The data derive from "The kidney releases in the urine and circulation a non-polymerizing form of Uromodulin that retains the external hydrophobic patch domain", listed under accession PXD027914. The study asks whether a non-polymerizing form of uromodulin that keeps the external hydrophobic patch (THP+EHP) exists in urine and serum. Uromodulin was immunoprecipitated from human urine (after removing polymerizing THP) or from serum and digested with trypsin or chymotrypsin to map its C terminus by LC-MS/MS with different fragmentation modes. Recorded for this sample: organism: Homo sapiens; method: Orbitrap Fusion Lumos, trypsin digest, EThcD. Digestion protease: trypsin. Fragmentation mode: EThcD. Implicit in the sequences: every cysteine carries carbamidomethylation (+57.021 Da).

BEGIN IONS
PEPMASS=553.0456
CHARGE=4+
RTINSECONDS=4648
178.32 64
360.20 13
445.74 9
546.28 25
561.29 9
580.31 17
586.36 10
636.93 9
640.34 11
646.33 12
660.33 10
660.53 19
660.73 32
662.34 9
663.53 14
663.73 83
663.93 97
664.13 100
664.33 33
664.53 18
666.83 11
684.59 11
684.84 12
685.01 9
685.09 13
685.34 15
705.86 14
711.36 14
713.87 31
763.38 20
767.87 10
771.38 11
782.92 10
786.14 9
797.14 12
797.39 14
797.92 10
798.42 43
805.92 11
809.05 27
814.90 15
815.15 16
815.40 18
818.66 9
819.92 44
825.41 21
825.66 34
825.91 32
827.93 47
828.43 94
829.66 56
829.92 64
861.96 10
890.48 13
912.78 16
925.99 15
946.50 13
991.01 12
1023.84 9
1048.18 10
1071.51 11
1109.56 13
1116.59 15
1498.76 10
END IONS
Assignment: RGEQGTDKVDGLLAHLDSGLK
Chance of being right: 45%
Lower-ranked matches: something else [55%]
Measured neutral mass: 2208.153 Da
Explained peaks:
580.31  y17^3
925.99  z18^2
360.20  c3
646.33  c6
782.92  z15^2
861.96  z17^2
797.92  c15^2